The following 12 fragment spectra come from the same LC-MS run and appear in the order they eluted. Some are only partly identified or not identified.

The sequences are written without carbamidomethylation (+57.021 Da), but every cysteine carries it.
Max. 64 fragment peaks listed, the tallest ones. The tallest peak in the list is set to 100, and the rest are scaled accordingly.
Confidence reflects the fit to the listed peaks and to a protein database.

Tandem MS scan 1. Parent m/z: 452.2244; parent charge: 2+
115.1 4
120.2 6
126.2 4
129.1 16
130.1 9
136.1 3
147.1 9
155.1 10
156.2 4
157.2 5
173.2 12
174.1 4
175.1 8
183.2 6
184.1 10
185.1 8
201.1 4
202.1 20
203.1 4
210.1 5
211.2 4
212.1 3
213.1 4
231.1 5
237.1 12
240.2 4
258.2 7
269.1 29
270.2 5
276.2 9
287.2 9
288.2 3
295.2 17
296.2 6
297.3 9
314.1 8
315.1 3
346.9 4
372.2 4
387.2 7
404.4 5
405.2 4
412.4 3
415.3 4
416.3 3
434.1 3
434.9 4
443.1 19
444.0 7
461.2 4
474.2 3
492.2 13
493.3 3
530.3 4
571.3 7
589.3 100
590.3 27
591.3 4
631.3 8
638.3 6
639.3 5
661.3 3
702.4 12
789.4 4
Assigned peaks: 147.1 (y(1)+), 276.2 (y(2)+), 405.2 (y(3)+), 492.2 (y(4)+), 589.3 (y(5)+), 295.2 (y(5)++), 702.4 (y(6)+), 789.4 (y(7)+), 115.1 (b(2)+), 202.1 (b(3)+), 412.4 (b(5)+), 129.1 (y(1)-H2O+), 258.2 (y(2)-H2O+), 387.2 (y(3)-H2O+), 474.2 (y(4)-H2O+), 571.3 (y(5)-H2O+), 184.1 (b(3)-H2O+), 297.3 (b(4)-H2O+), 287.2 (a(4)+), 443.1 (p-H2O++), 493.3 (y(4)+ M+1), 590.3 (y(5)+ M+1)
Leading candidate: GGSLPSEEK
Probability correct: 99%
Modifications: none
Chemical formula: C37H62N10O16
Neutral mass: 902.434 Da
Specificity: one end was not made by the enzyme

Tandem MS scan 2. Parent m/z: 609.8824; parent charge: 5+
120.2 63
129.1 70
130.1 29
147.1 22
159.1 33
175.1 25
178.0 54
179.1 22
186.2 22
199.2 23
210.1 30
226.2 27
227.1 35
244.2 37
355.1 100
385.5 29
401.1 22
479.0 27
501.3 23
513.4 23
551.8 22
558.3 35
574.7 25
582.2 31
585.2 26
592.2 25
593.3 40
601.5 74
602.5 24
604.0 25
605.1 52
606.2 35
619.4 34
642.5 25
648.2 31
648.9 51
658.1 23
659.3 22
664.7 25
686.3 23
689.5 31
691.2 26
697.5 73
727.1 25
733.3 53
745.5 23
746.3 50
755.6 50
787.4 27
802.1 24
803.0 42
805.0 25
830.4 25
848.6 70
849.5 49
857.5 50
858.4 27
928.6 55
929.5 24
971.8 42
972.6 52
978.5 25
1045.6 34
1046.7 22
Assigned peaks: 147.1 (y(1)+), 755.6 (y(12)++), 805.0 (y(13)++), 848.6 (y(14)++), 619.4 (y(15)+++), 971.8 (y(16)++), 1045.6 (y(17)++), 697.5 (y(17)+++), 244.2 (b(2)+), 558.3 (b(4)+), 686.3 (b(5)+), 857.5 (b(7)+), 479.0 (b(8)++), 129.1 (y(1)-H2O+), 226.2 (b(2)-H2O+), 830.4 (y(21)+++ or b(21)-H2O+++), 928.6 (y(7)+ or y(15)++), 120.2 (immonium F), 159.1 (immonium W), 858.4 (b(7)+ M+1)
Leading candidate: SRWQQGNVFSCSVMHEALHNHYTQ[+0.9840]K
Probability correct: 65%
Runners-up: SRWQQGNVFSCSVMHEALHN[+0.9840]HYTQK, 25%
These differ only in where the modification sits.
Neutral mass: 3044.376 Da

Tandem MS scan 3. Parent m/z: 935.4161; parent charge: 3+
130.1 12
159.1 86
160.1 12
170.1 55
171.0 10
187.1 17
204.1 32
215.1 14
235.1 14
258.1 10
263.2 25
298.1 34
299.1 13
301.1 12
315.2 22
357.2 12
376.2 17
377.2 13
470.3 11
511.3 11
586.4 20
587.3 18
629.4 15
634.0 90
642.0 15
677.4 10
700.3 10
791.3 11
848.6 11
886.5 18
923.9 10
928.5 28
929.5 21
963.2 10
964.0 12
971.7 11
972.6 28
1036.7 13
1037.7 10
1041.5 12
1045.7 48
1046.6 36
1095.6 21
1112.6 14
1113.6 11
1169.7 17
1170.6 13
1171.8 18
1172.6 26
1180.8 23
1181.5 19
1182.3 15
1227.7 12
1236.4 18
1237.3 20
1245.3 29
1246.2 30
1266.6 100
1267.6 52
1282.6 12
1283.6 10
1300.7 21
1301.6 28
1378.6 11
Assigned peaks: 677.4 (y(5)+), 791.3 (y(6)+), 1041.5 (y(8)+), 1112.6 (y(9)+), 1378.6 (y(11)+), 848.6 (y(14)++), 1045.7 (y(17)++), 1180.8 (y(20)++), 1245.3 (y(21)++), 315.2 (b(2)+), 886.5 (b(22)+++), 130.1 (y(1)-NH3+), 258.1 (y(2)-H2O+), 298.1 (b(2)-NH3+), 928.5 (y(7)+ or y(15)++), 159.1 (immonium W), 1113.6 (y(9)+ M+1)
Leading candidate: WQEGNVFSCSVMHEALHNHYTQ[+0.9840]K isolated at M+1
Probability correct: 65%
Runners-up: WQEGNVFSCSVMHEALHN[+0.9840]HYTQK isolated at M+1, 20%; something unlisted, 15%
Neutral mass: 2803.226 Da (M+1 peak)

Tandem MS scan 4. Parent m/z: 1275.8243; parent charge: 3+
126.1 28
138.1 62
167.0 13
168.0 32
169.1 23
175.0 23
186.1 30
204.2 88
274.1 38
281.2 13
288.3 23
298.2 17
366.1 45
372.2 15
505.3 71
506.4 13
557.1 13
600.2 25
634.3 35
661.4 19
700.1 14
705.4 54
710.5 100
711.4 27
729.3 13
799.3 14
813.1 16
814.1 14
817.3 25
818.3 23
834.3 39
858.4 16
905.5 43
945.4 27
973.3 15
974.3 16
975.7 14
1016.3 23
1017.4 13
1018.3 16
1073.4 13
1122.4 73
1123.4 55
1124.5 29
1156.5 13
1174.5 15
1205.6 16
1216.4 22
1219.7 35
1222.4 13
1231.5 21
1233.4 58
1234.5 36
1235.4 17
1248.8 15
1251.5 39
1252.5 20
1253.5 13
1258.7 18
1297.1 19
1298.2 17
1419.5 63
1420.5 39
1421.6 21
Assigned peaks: 175.0 (y(1)+), 288.3 (y(2)+), 505.3 (y(4)+), 634.3 (y(5)+), 705.4 (y(6)+), 834.3 (y(7)+), 905.5 (y(8)+), 1122.4 (y(10)+), 1251.5 (y(11)+), 1419.5 (y(13)+), 710.5 (y(13)++), 1219.7 (y(23)++), 1248.8 (y(24)++), 1297.1 (y(25)++), 817.3 (b(8)+), 945.4 (b(9)+), 1016.3 (b(10)+), 1073.4 (b(11)+), 1233.4 (b(12)+), 799.3 (b(8)-H2O+), 1216.4 (b(12)-NH3+), 506.4 (y(4)+ M+1), 1017.4 (b(10)+ M+1), 1123.4 (y(10)+ M+1), 1234.5 (b(12)+ M+1), 1420.5 (y(13)+ M+1)
Leading candidate: CPGCGQ[+0.9840]GVQAGCPGGCVEEEDGGSPAEGCAEAEGCLR
Probability correct: 90%
Modifications: deamidation on Q6
Chemical formula: C146H229N47O62S6
Neutral mass: 3824.451 Da

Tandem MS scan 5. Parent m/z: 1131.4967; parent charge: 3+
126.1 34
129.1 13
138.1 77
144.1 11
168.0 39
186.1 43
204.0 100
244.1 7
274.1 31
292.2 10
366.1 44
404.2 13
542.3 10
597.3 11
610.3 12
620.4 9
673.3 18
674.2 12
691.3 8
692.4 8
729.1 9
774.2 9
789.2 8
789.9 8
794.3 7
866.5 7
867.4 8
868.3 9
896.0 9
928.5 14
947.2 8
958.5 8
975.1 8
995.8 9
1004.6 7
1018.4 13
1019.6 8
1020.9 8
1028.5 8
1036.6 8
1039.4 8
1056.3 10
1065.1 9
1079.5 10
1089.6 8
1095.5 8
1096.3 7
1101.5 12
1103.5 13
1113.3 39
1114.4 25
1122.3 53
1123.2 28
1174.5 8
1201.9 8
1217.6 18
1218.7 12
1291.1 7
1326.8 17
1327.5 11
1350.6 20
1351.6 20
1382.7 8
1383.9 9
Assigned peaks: 244.1 (y(2)+), 404.2 (y(3)+), 673.3 (y(6)+), 866.5 (y(16)++), 995.8 (y(18)++), 1217.6 (y(22)++), 1291.1 (y(23)++), 1326.8 (y(24)++), 186.1 (b(5)++), 958.5 (b(11)+), 129.1 (y(1)-H2O+), 1174.5 (y(11)-NH3+), 1079.5 (y(19)-H2O++), 610.3 (b(8)-NH3+), 794.3 (b(10)-NH3+), 144.1 (a(3)+), 1101.5 (b(22)++ or a(13)+), 1351.6 (b(27)-NH3++ or b(27)-H2O++)
Leading candidate: GGGQAANALAFGNSWQ[+0.9840]EETRPGCGATEPGDCPK isolated at M+1
Probability correct: 35%
Runners-up: GGGQAANALAFGN[+0.9840]SWQEETRPGCGATEPGDCPK isolated at M+1, 20%; something unlisted, 45%
Neutral mass: 3391.468 Da (M+1 peak)

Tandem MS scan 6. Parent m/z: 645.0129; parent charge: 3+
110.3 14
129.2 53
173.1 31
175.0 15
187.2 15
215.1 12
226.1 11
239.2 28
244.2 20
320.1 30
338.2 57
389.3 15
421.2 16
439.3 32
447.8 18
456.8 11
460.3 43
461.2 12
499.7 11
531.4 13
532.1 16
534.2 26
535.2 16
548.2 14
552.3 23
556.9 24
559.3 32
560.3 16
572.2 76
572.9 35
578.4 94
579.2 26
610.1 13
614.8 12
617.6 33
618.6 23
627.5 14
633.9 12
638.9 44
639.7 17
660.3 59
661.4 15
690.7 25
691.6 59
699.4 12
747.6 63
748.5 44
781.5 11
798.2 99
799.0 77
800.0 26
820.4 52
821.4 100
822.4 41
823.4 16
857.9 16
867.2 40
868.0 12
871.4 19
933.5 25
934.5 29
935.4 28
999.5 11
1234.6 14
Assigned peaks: 175.0 (y(1)+), 389.3 (y(3)+), 460.3 (y(4)+), 559.3 (y(5)+), 660.3 (y(6)+), 820.4 (y(7)+), 933.5 (y(8)+), 531.4 (y(9)++), 617.6 (y(11)++), 690.7 (y(12)++), 747.6 (y(13)++), 798.2 (y(14)++), 338.2 (b(3)+), 439.3 (b(4)+), 552.3 (b(5)+), 699.4 (b(6)+), 871.4 (b(8)+), 999.5 (b(9)+), 556.9 (b(10)++), 421.2 (b(4)-H2O+), 534.2 (b(5)-H2O+), 173.1 (a(2)+), 638.9 (p-H2O+++), 461.2 (y(4)+ M+1), 560.3 (y(5)+ M+1), 661.4 (y(6)+ M+1)
Leading candidate: SLHTLFGDKLCTVATLR isolated at M+1
Probability correct: 35%
Runners-up: something unlisted, 65%
Neutral mass: 1932.017 Da (M+1 peak)

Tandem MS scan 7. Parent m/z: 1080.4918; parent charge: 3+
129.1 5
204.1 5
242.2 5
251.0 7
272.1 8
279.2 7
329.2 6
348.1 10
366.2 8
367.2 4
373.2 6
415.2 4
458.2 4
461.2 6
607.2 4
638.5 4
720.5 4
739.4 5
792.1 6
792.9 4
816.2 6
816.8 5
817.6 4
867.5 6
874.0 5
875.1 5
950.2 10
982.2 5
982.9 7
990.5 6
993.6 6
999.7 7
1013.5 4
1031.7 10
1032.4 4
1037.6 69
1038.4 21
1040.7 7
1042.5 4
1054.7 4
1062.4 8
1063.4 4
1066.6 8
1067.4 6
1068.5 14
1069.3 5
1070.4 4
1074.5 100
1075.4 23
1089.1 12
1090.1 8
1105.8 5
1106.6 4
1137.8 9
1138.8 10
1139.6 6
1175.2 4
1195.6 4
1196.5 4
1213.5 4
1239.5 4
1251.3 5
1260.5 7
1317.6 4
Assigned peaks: 272.1 (y(2)+), 373.2 (y(3)+), 638.5 (y(5)+), 867.5 (y(7)+), 1213.5 (y(10)+), 874.0 (y(15)++), 1031.7 (y(18)++), 1089.1 (y(19)++), 1138.8 (y(20)++), 279.2 (b(2)+), 366.2 (b(3)+), 607.2 (b(5)+), 720.5 (b(6)+), 1062.4 (b(9)+), 1013.5 (b(18)++), 1196.5 (y(10)-NH3+), 348.1 (b(3)-H2O+), 461.2 (b(4)-H2O+), 251.0 (a(2)+), 1074.5 (p-H2O+++), 1063.4 (b(9)+ M+1)
Leading candidate: DYSLQIQ[+0.9840]NVDVTDDGPYTCSVQTQHTPR isolated at M+1
Probability correct: 90%
Modifications: deamidation on Q7
Chemical formula: C136H208N38O52S
Neutral mass: 3238.454 Da (M+1 peak)

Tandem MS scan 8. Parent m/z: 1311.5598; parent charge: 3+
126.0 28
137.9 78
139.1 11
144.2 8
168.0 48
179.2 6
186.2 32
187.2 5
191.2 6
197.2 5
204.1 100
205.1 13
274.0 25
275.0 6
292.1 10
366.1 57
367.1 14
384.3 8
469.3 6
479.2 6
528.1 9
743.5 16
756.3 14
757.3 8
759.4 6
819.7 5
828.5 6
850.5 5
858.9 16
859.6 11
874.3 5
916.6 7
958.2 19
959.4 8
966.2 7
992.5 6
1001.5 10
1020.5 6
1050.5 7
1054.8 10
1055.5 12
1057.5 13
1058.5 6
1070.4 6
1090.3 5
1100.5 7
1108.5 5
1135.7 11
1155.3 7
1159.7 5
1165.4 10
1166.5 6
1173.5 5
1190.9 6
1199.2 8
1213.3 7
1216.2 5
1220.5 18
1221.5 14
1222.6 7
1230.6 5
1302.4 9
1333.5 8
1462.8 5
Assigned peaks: 756.3 (y(6)+), 958.2 (y(8)+), 1057.5 (y(9)+), 1220.5 (y(10)+), 1333.5 (y(11)+), 1230.6 (b(11)+), 191.2 (a(2)+), 1055.5 (a(10)+), 858.9 (b(15)++ or y(16)++), 1001.5 (y(19)++ or b(18)++), 757.3 (y(6)+ M+1), 959.4 (y(8)+ M+1), 1058.5 (y(9)+ M+1), 1221.5 (y(10)+ M+1)
Leading candidate: SMQPGSDQ[+0.9840]NHFCQPTDVAVDPGTGAIYVSDGYCNSR isolated at M+1
Probability correct: 70%
Runners-up: SMQPGSDQNHFCQ[+0.9840]PTDVAVDPGTGAIYVSDGYCNSR isolated at M+1, 15%
Neutral mass: 3931.658 Da (M+1 peak)

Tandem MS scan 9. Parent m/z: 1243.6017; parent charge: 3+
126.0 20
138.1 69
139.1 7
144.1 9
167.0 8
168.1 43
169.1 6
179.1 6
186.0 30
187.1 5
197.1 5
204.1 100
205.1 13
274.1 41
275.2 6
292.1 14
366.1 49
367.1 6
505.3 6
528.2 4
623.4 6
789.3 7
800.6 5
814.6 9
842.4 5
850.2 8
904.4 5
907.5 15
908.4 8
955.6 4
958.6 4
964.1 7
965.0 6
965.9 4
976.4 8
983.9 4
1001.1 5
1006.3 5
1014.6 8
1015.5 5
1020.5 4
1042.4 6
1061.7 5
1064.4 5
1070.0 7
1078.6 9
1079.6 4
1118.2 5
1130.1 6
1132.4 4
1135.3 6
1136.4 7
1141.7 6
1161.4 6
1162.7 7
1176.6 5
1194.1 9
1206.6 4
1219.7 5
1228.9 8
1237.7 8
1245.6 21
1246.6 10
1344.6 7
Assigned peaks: 204.1 (y(2)+), 505.3 (y(4)+), 789.3 (y(6)+), 904.4 (y(7)+), 1344.6 (y(11)+), 1132.4 (b(9)+), 814.6 (b(14)++), 907.5 (b(16)++), 964.1 (b(17)++), 1078.6 (b(19)++), 1135.3 (b(20)++), 186.0 (y(2)-H2O+), 1245.6 (y(10)+ or b(10)+), 1237.7 (p-H2O+++)
Leading candidate: ILKDHNCHNLPEGVADLTQIDVNVQDHFWDGK isolated at M+1
Probability correct: 55%
Runners-up: ILKDHNCHNLPEGVADLTQIDVN[+0.9840]VQDHFWDGK, 25%; ILKDHNCHNLPEGVADLTQIDVNVQ[+0.9840]DHFWDGK, 5%; something unlisted, 15%
The 1 Da shift has two readings: isotope or deamidation.
Neutral mass: 3727.783 Da (M+1 peak)

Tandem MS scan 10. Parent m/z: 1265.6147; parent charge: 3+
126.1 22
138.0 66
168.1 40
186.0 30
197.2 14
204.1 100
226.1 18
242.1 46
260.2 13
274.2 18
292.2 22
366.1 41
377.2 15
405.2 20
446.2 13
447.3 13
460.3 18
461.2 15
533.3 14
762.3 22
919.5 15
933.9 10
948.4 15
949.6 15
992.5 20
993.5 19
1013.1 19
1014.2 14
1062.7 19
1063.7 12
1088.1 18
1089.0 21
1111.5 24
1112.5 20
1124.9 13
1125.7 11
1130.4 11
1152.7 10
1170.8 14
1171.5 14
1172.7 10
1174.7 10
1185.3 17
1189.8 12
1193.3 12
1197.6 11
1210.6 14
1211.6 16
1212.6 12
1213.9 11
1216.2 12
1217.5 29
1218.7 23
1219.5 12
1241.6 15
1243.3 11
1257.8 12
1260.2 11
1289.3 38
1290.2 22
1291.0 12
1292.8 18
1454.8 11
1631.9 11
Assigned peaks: 260.2 (y(2)+), 446.2 (y(3)+), 762.3 (y(6)+), 948.4 (y(8)+), 1111.5 (y(9)+), 1210.6 (y(10)+), 1289.3 (y(23)++), 1088.1 (y(29)+++), 1241.6 (y(33)+++), 242.1 (b(3)+), 405.2 (b(4)+), 533.3 (b(5)+), 992.5 (b(9)+), 1217.5 (b(11)+), 933.9 (b(17)++), 1171.5 (b(21)++), 1243.3 (b(23)++), 1292.8 (b(24)++), 377.2 (a(4)+), 1112.5 (y(9)+ M+1), 1218.7 (b(11)+ M+1)
Leading candidate: AAVYQPQPHPQPPPYGHCVTDSGVVYSVGMQWLK isolated at M+1
Probability correct: 75%
Runners-up: AAVYQPQ[+0.9840]PHPQPPPYGHCVTDSGVVYSVGMQWLK, 5%; AAVYQPQPHPQ[+0.9840]PPPYGHCVTDSGVVYSVGMQWLK, 5%; something unlisted, 15%
Neutral mass: 3793.822 Da (M+1 peak)

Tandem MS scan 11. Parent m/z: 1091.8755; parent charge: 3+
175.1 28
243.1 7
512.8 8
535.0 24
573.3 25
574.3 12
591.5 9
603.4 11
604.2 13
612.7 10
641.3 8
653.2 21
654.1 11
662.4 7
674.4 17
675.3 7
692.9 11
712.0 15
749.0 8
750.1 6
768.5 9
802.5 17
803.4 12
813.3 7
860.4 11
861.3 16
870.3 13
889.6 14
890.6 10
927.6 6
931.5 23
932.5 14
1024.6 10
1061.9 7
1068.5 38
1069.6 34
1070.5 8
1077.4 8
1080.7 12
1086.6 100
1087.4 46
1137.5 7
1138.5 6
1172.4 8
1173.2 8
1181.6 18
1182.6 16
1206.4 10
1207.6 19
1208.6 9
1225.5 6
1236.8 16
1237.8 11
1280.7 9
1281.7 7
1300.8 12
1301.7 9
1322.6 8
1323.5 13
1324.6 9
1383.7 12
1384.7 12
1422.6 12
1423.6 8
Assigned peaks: no ion series assigned
Leading candidate: unassigned
Neutral mass: 3272.605 Da

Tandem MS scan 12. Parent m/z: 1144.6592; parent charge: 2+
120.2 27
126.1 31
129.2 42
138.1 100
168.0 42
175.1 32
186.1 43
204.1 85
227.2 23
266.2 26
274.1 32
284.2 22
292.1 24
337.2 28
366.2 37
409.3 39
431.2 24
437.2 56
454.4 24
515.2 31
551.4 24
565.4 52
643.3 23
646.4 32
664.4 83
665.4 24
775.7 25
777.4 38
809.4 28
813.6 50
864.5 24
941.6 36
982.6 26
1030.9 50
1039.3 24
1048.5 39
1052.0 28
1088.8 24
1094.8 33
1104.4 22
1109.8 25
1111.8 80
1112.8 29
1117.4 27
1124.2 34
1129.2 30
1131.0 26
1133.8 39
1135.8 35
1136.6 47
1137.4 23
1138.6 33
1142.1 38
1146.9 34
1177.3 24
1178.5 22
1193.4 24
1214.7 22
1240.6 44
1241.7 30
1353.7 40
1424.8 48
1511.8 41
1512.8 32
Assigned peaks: 175.1 (y(1)+), 431.2 (y(4)+), 643.3 (y(6)+), 813.6 (y(8)+), 941.6 (y(9)+), 1111.8 (y(11)+), 1240.6 (y(12)+), 1353.7 (y(13)+), 1424.8 (y(14)+), 1511.8 (y(15)+), 1030.9 (y(20)++), 437.2 (b(4)+), 565.4 (b(5)+), 664.4 (b(6)+), 777.4 (b(7)+), 864.5 (b(8)+), 1048.5 (b(10)+), 646.4 (b(6)-H2O+), 1135.8 (p-H2O++), 665.4 (b(6)+ M+1), 1112.8 (y(11)+ M+1), 1241.7 (y(12)+ M+1), 1512.8 (y(15)+ M+1)
Leading candidate: LDAHKVLSALQ[+0.9840]AVQGLLVAQGR
Probability correct: 95%
Modifications: deamidation on Q11
Chemical formula: C101H174N30O30
Neutral mass: 2287.304 Da

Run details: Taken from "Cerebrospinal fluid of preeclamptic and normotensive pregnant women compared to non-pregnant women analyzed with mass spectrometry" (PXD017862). The sample derives from Homo sapiens. Recorded for this sample: material: cerebrospinal fluid; clinical group: non-pregnant. Digestion was done with trypsin. Fragmentation: HCD; instrument: Orbitrap Fusion Lumos. Low-resolution MS/MS; allow 0.5 m/z on fragment masses.